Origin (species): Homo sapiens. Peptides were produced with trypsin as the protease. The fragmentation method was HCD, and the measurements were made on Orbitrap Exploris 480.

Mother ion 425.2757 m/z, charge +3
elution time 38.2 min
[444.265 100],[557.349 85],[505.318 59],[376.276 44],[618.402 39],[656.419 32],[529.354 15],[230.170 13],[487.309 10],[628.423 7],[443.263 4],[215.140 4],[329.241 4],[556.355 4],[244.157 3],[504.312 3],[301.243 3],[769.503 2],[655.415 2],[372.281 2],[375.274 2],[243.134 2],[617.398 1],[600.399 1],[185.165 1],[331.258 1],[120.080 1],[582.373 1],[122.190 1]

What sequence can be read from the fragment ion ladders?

Charge 3+ and m/z 425.2757 put the neutral mass of the precursor at 1272.805 Da.

y series, C-terminal residue first, counted from water plus a proton (19.018):
y1 376.276: +357.258 = K(+229.16)
y2 505.318: +129.042 = E
y3 618.402: +113.084 = L/I
Step from the last y ion to MH+: 655.41 = a gap, left open

Reading from the N-terminal end, the b series starts at a proton (1.007):
b1 329.241: +328.234 = V with the terminal +229.16
b2 444.265: +115.024 = D
b3 557.349: +113.084 = L/I
b4 656.419: +99.070 = V
b5 769.503: +113.084 = L/I
Last b -> MH+ - H2O (whole peptide): 486.30 = maybe E + K(+229.16); order not shown

Match = [TMT6plex]-VDLVLEK[TMT6plex], mass (calc.) = 1272.806 Da. The masses do not tell L from I, so that choice is not read from the ladders.

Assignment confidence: firm
Ion assignments: LE-CO internal = 215.140 | intact tag = 230.170 | LE internal = 243.134 | y2-H2O 2+ = 244.157 | a1 = 301.243 | b1 = 329.241 | y1 = 376.276 | b2 = 444.265 | y2-H2O = 487.309 | y2 = 505.318 | a3 = 529.354 | b3 = 557.349 | y3 = 618.402 | a4 = 628.423 | b4 = 656.419 | b5 = 769.503